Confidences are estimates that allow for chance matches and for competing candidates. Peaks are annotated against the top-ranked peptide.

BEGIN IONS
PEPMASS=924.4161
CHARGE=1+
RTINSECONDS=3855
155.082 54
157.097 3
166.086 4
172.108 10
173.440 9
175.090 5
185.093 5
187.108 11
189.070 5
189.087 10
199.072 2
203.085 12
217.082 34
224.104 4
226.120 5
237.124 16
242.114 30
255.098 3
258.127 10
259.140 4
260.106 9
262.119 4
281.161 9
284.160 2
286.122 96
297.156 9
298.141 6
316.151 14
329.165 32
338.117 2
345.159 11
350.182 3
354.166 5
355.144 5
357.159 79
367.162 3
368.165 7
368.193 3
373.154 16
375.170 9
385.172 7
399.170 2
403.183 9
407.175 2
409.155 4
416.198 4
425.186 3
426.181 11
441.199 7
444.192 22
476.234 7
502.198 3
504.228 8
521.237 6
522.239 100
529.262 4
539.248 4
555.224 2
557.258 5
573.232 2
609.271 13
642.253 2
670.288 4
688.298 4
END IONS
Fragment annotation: y1 at 166.086, y2 at 237.124, y3 at 368.165, y4 at 425.186, y5 at 522.239, y6 at 609.271, b2 at 217.082, b3 at 316.151, b4 at 403.183, b6 at 557.258, b7 at 688.298, y4-H2O at 407.175, b4-H2O at 385.172, b6-H2O at 539.248, b7-H2O at 670.288, a2 at 189.087, a6 at 529.262, internal SPG-H2O at 224.104, internal SPG at 242.114, internal GMA at 260.106, internal VSP at 284.160, internal PGM at 286.122, internal PGMA at 357.159, internal SPGM at 373.154
Proposed sequence: SEVSPGMAF
ID confidence: confident, 99%
Not ruled out: none close
Molecular formula: C40H61N9O14S
Theoretical neutral mass: 923.4059 Da
Precursor mass error: +3.2 ppm
Intensity explained: 60%
Cleavages seen: 7 of 8
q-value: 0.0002
Protein's organism: Homo sapiens
Measured neutral mass: 923.409 Da

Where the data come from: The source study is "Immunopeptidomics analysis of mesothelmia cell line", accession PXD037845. The material is from Homo sapiens. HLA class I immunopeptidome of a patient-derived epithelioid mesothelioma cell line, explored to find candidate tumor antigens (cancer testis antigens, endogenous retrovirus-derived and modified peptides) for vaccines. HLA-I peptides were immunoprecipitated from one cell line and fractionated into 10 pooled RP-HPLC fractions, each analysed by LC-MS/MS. Protease: none. Instrument of acquisition: Orbitrap Fusion.